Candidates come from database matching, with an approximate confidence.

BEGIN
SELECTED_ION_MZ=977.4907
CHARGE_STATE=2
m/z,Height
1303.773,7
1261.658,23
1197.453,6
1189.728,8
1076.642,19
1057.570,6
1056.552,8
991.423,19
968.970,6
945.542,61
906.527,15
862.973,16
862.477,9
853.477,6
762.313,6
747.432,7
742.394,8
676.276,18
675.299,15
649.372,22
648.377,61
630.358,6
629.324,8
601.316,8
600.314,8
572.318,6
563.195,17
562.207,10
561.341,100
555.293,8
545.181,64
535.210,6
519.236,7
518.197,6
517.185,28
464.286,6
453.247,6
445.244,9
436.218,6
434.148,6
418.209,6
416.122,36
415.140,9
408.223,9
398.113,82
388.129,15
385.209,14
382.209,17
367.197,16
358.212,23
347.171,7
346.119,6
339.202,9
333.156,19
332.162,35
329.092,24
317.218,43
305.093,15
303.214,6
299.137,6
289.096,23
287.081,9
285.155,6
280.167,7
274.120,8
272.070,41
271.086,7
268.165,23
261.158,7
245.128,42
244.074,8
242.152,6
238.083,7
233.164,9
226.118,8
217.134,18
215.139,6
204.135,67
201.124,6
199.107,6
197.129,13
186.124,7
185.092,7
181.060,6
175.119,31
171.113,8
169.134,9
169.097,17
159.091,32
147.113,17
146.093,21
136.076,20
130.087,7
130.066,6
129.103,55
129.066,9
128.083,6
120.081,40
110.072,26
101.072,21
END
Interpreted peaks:
* 147.11 = y1
* 204.14 = y2
* 317.22 = y3
* 464.29 = y4
* 561.34 = y5
* 648.38 = y6
* 747.43 = y7
* 945.54 = y9
* 289.10 = b2
* 346.12 = b3
* 129.10 = y1-H2O
* 130.09 = y1-NH3
* 186.12 = y2-H2O
* 630.36 = y6-H2O
* 271.09 = b2-H2O
* 272.07 = b2-NH3
* 329.09 = b3-NH3
* 415.14 = b4-H2O
* 416.12 = b4-NH3
* 562.21 = b5-H2O
* 563.20 = b5-NH3
* 675.30 = b6-H2O
* 676.28 = b6-NH3
* 762.31 = b7-H2O
* 991.42 = b9-H2O
* 101.07 = a1
* 968.97 = prec-NH3++
* 171.11 = internal IG
* 185.09 = internal SP
* 199.11 = internal PT
* 201.12 = internal LS
* 217.13 = internal PF-CO
* 226.12 = internal QP
* 233.16 = internal FL-CO
* 245.13 = internal PF
* 261.16 = internal FL
* 287.08 = internal C(cam)GS-H2O
* 305.09 = internal C(cam)GS
* 332.16 = internal SPF
* 358.21 = internal PFI
* 385.21 = internal PTVS
* 445.24 = internal SPFI
* 120.08 = F immonium
Best candidate: QC(cam)GSFLSTQPTVSPFIGK
Probability correct: 0.99
Runners-up: nothing close
Modifications: carbamidomethylation on C2; Molecular formula: C87H136N22O27S; Monoisotopic mass: 1952.9666 Da; Bonds covered: 10 of 17; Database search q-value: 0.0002; Source protein: DNA-directed RNA polymerase I subunit RPA2 (acr-2, O74633); Residues: 1121-1138; Neutral mass: 1952.967 Da; Stretches of unproven order: Q1-C2, S4-Q9, P10-T11

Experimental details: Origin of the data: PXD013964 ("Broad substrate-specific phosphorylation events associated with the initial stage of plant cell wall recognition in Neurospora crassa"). Origin (species): Neurospora crassa. The sample: strain: FGSC 2489; genotype: wild type; medium: Vogel's salts, pre-grown on 2% sucrose; treatment: D-galacturonic acid + L-rhamnose; dose: 1 mM each; time: 2 minute. Proteolysis was carried out with trypsin. The peptides were measured on Q Exactive.